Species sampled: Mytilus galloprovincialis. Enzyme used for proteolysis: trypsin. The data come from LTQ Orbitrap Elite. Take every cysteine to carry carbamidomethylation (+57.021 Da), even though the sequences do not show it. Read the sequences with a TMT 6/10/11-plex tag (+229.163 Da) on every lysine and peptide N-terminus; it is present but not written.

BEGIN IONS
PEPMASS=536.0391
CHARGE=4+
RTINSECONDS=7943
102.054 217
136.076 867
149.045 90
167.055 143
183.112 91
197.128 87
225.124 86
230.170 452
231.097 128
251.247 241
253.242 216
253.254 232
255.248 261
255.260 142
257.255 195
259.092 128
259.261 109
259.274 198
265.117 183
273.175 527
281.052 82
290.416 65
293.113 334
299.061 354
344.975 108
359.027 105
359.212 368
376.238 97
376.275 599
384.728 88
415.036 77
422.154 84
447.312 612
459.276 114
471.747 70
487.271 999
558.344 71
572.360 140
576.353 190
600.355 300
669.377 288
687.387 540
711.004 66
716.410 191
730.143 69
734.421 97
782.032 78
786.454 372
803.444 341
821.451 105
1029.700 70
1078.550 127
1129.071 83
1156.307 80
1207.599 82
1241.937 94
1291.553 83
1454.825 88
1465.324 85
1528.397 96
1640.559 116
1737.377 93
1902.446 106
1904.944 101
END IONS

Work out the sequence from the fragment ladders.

For the precursor at m/z 536.0391 in charge state 4+, the neutral mass is 2140.127 Da.

y series | from C-terminus | start H2O + H+ (19.018):
y1 376.275: +357.257 = K(+229.16)
y2 447.312: +71.037 = A
y3 576.353: +129.041 = E
y5 734.421: +158.068 = possibly A + S, or G + T (order not shown)
y6 821.451: +87.030 = S
From the last y ion up to MH+: 1319.68 = a gap of unknown composition

b-ion series, N-terminus onward, starting at 1.007 (a proton):
b1 359.212: +358.205 = E with the terminal +229.16
b2 487.271: +128.059 = Q
b3 600.355: +113.084 = L/I
b4 687.387: +87.032 = S
b5 786.454: +99.067 = V
b7 1078.550: +292.096 = possibly E + Y (order not shown)
b8 1207.599: +129.049 = E

From b 1207.599, y 821.451 and the neutral mass: 113.09 = L/I

From these steps alone: EQLSV{292.096}ELS{158.068}EAK. L stands for leucine or isoleucine, which have the same mass.

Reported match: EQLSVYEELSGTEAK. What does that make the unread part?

292.096 = YE (calculated 292.106)
158.068 = GT (calculated 158.069)
Total: 2140.131 Da calculated, 2140.127 Da from the precursor.

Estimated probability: 0.99
Identified fragments: 102.054 is imm. E | 136.076 is imm. Y | 230.170 is tag ion | 231.097 is int. TE | 259.092 is int. EE | 265.117 is int. YE-CO | 293.113 is int. YE | 359.212 is b(1) | 376.275 is y(1) | 422.154 is int. YEE | 447.312 is y(2) | 459.276 is a(2) | 487.271 is b(2) | 558.344 is y(3)-H2O | 572.360 is a(3) | 576.353 is y(3) | 600.355 is b(3) | 669.377 is b(4)-H2O | 687.387 is b(4) | 716.410 is y(5)-H2O | 734.421 is y(5) | 786.454 is b(5) | 803.444 is y(6)-H2O | 821.451 is y(6) | 1078.550 is b(7) | 1207.599 is b(8)